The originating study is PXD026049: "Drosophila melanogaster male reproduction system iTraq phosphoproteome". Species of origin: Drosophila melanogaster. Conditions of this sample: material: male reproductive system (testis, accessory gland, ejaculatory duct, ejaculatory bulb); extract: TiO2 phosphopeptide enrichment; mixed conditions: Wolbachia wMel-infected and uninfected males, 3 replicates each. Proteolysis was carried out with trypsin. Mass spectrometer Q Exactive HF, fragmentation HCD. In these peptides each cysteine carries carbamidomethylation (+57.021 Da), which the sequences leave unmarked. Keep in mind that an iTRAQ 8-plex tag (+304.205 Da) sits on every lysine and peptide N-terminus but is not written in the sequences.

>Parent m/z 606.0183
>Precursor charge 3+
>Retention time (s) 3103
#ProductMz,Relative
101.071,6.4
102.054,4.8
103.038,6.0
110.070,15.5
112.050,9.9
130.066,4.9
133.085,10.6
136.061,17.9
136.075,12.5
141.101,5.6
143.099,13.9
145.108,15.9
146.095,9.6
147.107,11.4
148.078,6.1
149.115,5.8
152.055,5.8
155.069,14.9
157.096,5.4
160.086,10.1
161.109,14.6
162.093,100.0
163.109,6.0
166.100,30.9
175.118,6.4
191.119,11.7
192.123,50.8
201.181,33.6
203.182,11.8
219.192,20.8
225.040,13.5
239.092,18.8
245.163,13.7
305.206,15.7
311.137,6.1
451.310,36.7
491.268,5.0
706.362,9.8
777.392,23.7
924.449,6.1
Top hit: GETNAFIQSIK
ID confidence: 90%
Elemental formula: C67[13C]14H134N20[15N]2O24 | Mass error: -1.2 ppm | Backbone bonds with an ion: 4 of 10 | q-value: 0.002 | Neutral mass: 1815.033 Da | Residues the ladder does not order: G1-E2, T3-N4, F6-I10
Fragment assignments:
- y1, 451.310
- b5, 777.392
- b4, 706.362
- imm Q, 101.071
- b2, 491.268
- imm E, 102.054